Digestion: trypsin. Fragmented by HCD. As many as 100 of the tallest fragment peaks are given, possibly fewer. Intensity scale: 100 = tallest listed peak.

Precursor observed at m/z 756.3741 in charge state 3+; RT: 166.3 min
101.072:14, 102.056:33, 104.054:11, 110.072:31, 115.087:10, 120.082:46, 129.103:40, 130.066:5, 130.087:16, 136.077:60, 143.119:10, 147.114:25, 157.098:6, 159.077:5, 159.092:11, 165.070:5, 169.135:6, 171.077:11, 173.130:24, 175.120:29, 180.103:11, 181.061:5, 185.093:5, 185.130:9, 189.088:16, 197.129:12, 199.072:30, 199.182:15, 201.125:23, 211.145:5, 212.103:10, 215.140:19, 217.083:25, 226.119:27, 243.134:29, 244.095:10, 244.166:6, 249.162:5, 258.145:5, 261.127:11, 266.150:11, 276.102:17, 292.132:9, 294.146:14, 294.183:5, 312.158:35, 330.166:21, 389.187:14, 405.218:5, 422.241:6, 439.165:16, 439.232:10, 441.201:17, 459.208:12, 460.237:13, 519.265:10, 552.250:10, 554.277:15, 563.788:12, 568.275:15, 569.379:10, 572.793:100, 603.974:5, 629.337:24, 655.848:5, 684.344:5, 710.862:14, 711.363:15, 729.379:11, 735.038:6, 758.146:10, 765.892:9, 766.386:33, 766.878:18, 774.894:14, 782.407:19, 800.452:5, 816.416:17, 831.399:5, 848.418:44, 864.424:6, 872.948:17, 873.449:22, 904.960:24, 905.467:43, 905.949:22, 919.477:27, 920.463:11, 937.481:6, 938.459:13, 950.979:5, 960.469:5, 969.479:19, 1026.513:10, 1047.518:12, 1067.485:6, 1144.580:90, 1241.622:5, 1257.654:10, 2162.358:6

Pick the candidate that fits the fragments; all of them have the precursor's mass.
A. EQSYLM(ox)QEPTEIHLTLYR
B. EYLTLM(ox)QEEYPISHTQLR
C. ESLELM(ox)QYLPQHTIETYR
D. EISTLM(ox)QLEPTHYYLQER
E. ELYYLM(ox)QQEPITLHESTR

C. b and y ions matched in the spectrum: 1 for A, 1 for B, 19 for C, 4 for D and 3 for E.

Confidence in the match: secure
Ion assignments:
immonium Q: 101.072
a1: 102.056
immonium M: 104.054
immonium H: 110.072
immonium Y: 136.077
int SL-CO: 173.130
y1: 175.120
a2: 189.088
int TI-H2O: 197.129
b2-H2O: 199.072
int SL: 201.125
int LP: 211.145
int TI: 215.140
b2: 217.083
int PQ: 226.119
int LE: 243.134
int LM(ox): 261.127
int M(ox)Q: 276.102
int QY: 292.132
b3-H2O: 312.158
b3: 330.166
int LM(ox)Q: 389.187
int QYL: 405.218
int M(ox)QY: 439.165
y3: 439.232
b4-H2O: 441.201
b4: 459.208
y7++: 460.237
int LM(ox)QY: 552.250
b5-H2O: 554.277
y9-H2O++: 563.788
y4: 568.275
y9++: 572.793
y10++: 629.337
y11++: 710.862
y11++ isotope: 711.363
precursor-CH4SO+++: 735.038
y12-H2O++: 765.892
y12-NH3++: 766.386
y12++: 774.894
y6: 782.407
y13-CH4SO++: 816.416
y13++: 848.418
y14++: 904.960
y14++ isotope: 905.467
b15-H2O++: 905.949
y7: 919.477
y15-CH4SO++: 937.481
y15-H2O++: 960.469
y15++: 969.479
y8: 1047.518
y9: 1144.580
y10: 1257.654